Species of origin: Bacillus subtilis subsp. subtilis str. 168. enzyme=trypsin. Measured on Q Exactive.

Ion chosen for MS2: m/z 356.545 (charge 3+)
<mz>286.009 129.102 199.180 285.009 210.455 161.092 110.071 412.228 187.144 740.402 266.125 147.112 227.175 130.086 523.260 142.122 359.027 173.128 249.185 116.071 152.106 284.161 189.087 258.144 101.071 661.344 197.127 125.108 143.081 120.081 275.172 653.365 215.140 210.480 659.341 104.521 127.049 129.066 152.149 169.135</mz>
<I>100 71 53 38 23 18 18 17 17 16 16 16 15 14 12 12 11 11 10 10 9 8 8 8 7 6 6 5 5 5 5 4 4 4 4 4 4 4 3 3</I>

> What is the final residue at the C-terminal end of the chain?
Lysine, K.

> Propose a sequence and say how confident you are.
ILTSLQHQK
Certainty: 0.99
Other possibilities: none

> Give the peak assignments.
Q immonium 101.071
H immonium 110.071
y(1)-H2O 129.102
y(1)-NH3 130.086
y(1) 147.112
a(2) 199.180
b(2) 227.175
y(2)-NH3 258.144
y(2) 275.172
y(3) 412.228
y(4)-NH3 523.260
y(5) 653.365
y(6) 740.402

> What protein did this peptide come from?
Phosphoserine phosphatase RsbP (rsbP, O07014), residues 378 to 386.

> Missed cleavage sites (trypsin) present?
No missed cleavages.